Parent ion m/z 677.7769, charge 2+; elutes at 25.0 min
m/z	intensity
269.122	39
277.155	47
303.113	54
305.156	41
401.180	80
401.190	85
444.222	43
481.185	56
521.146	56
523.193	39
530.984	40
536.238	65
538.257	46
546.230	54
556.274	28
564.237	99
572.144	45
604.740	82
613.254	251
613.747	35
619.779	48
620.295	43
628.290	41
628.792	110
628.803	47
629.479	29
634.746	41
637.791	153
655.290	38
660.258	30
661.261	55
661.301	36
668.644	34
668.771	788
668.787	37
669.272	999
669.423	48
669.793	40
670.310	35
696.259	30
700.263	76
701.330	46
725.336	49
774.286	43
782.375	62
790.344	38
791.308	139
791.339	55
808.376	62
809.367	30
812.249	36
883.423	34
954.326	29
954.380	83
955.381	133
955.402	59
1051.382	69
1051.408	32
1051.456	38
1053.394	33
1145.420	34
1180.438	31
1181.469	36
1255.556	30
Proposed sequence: ERDYPFY[Phospho]ER 0.99
Formula: C58H80N15O21P
Calculated monoisotopic mass: 1353.5391 Da
Error: +0.1 ppm
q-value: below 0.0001
Source protein: RNA-binding protein 15 (RBM15, Q96T37)
Residues: 330-338
Assigned peaks:
791.308	y5+
954.380	y6+
613.254	y8++
401.180	b3+
564.237	b4+
661.301	b5+
808.376	b6+
1051.382	b7+
1180.438	b8+
774.286	y5-NH3+
604.740	y8-NH3++
269.122	b2-NH3+
546.230	b4-H2O+
790.344	b6-H2O+
791.339	b6-NH3+
628.792	precursor-H3PO4++
668.771	precursor-H2O++
669.272	precursor-NH3++

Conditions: Taxonomy: Homo sapiens. Sample conditions: strain: HEK293T; material: cell lysate; extract: TiO2 phosphopeptide enrichment. Digestion protease: trypsin.